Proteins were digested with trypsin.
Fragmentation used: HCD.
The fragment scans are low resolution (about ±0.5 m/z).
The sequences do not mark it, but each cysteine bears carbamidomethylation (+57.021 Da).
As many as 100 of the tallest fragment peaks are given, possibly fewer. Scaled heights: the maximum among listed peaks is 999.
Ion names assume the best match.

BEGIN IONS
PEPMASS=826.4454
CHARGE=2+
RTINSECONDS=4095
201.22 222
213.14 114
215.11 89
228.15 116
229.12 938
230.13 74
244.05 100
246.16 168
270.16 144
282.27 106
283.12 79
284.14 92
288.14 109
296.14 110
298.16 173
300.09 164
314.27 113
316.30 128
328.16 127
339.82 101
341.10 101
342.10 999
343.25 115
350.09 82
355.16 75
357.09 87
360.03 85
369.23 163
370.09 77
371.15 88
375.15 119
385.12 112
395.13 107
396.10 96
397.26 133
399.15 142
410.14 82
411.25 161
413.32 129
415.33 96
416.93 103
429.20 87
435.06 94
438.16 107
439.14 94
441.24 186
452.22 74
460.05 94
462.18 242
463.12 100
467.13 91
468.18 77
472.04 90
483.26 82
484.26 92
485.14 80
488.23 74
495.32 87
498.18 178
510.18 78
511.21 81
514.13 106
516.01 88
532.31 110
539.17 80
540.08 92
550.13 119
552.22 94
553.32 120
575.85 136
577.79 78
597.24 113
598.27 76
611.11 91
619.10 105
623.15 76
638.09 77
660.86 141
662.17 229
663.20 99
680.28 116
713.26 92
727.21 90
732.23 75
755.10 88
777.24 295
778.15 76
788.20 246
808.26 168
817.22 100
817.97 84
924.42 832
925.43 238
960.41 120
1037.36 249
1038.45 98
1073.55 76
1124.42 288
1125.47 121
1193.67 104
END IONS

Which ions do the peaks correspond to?
y2	246.16
y3	375.15
y4	462.18
y6	662.17
y7	777.24
y8	924.42
y9	1037.36
y10	1124.42
b2	229.12
b3	342.10
b4	441.24
y2-H2O	228.15
b5-H2O	510.18
b6-H2O	597.24
a3	314.27
y4 13C	463.12
y6 13C	663.20
y7 13C	778.15
y8 13C	925.43
y9 13C	1038.45
y10 13C	1125.47

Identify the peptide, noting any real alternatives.
IDLVSSIFDSISEVK [firm, 99%]

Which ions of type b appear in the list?
b2, b3 and b4.